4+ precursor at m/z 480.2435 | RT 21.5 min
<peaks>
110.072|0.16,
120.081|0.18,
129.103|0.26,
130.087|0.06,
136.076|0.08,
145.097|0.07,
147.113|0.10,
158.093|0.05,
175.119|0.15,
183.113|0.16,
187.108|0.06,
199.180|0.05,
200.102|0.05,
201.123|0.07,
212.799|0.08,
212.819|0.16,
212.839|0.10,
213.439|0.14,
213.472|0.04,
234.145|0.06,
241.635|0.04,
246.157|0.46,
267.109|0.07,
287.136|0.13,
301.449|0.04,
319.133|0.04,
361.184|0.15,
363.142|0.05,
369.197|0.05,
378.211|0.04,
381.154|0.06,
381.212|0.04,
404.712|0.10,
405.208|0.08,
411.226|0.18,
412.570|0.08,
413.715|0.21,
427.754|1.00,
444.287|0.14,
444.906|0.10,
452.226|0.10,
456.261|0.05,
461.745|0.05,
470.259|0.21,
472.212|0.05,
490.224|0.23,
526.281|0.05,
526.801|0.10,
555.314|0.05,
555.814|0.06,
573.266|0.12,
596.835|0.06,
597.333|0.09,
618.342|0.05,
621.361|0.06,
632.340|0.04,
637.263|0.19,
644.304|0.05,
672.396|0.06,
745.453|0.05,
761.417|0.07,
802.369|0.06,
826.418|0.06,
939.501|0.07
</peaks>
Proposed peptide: KLM[Oxidation]HQTALLGTAM[Oxidation]EDAR (99%)
Calculated monoisotopic mass: 1916.9448 Da
From protein: thioredoxin-disulfide reductase (NADPH) (txnrd3, A0A8M1PCD1)
Location: 171-187
Order taken from the database: K1-H4, Q5-A7, T11-A12
Annotation:
175.12,y1
246.16,y2
361.18,y3
490.22,y4
637.26,y5
319.13,y5^2
526.28,b4
826.42,b7
413.72,b7^2
939.50,b8
470.26,b8^2
526.80,b9^2
555.31,b10^2
158.09,y1-NH3
472.21,y4-H2O
573.27,y5-CH4SO
287.14,y5-CH4SO^2
644.30,y6-CH4SO
802.37,y8-CH4SO
369.20,b6-H2O^2
404.71,b7-H2O^2
405.21,b7-NH3^2
461.75,b8-NH3^2
596.84,b11-H2O^2
632.34,b12-H2O^2
110.07,immonium H
555.81,b10^2 M+1

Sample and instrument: Sample: Danio rerio. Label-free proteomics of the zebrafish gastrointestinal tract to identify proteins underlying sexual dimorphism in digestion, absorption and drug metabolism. Sample details: material: gastrointestinal tract. Enzyme used for proteolysis: trypsin. Instrument: Q Exactive HF (fragmentation by HCD).